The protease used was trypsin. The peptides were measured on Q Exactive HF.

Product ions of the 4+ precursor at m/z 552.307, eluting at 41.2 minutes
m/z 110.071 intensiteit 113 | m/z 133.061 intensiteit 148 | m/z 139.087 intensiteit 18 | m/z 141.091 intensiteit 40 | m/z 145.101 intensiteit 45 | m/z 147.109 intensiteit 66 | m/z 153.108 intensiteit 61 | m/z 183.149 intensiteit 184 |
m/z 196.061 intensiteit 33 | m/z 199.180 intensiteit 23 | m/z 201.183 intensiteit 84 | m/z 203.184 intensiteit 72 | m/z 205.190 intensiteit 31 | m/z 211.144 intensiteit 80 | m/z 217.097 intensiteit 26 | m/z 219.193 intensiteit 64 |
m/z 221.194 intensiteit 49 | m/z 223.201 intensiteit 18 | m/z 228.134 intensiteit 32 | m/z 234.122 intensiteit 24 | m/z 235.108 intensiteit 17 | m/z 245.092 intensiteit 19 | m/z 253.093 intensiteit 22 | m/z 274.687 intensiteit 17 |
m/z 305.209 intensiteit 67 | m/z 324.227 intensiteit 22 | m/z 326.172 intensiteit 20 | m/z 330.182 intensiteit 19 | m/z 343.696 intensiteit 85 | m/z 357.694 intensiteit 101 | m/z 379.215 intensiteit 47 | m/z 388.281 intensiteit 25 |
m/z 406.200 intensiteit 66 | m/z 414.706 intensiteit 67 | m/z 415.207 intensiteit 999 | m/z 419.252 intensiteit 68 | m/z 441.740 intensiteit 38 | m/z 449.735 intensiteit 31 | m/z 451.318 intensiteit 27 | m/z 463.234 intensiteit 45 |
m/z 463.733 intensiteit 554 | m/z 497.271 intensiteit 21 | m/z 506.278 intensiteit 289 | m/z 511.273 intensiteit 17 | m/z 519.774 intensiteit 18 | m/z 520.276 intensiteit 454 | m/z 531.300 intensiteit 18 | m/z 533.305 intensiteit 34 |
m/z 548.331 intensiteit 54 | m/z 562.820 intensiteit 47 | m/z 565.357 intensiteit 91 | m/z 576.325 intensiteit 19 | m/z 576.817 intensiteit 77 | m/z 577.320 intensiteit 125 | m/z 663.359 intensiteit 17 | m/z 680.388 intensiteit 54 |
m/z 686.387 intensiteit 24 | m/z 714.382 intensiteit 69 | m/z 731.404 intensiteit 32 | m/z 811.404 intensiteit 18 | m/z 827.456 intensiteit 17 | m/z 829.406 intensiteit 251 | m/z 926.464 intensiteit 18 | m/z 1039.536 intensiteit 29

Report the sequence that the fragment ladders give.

The 4+ precursor at m/z 552.307 corresponds to a neutral mass of 2205.199 Da.

y ions read from the C-terminal end; the starting point is water plus a proton (19.018):
y1 133.061: +114.043 = N
y2 565.357: +432.296 = K(+304.21)
y3 680.388: +115.031 = D
y4 827.456: +147.068 = F
Whole peptide (MH+) minus the last y ion: 1378.75 = a gap, left open

Here is the b series, read from the N-terminus and starting from a proton (1.007):
b1 419.252: +418.245 = N with the terminal +304.21
b3 577.320: +158.068 = a gap that fits A + S, or G + T (order open)
b4 714.382: +137.062 = H
b5 829.406: +115.024 = D
b6 926.464: +97.058 = P
b7 1039.536: +113.072 = L/I

The complement of y 827.456 lies 340.22 from b 1039.536: a gap, left open

Together the steps give [+304.2054]-N[158.068]HDPL[340.22]FDK[+304.2054]N, with each open stretch written as its mass. Each L may be isoleucine.

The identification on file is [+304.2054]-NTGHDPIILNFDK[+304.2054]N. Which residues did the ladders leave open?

The gap of 158.068 is TG, calculated 158.069.
The gap of 340.22 is ILN, calculated 340.211.
The peptide's calculated mass is 2205.200 Da.

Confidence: 0.99
Assigned peaks:
ion	m/z
y1+	133.061
y2+	565.357
y3+	680.388
y4+	827.456
b1+	419.252
b3+	577.320
b4+	714.382
b4++	357.694
b5+	829.406
b5++	415.207
b6+	926.464
b6++	463.733
b7+	1039.536
b7++	520.276
b8++	576.817
y2-NH3+	548.331
y3-NH3+	663.359
b5-H2O+	811.404
b5-H2O++	406.200
b7-H2O++	511.273
a4+	686.387
internal-PI-CO	183.149
internal-PI	211.144
internal-LN	228.134
internal-HD	253.093
internal-PII	324.227
internal-DPI	326.172
immonium H	110.071
intact tag	305.209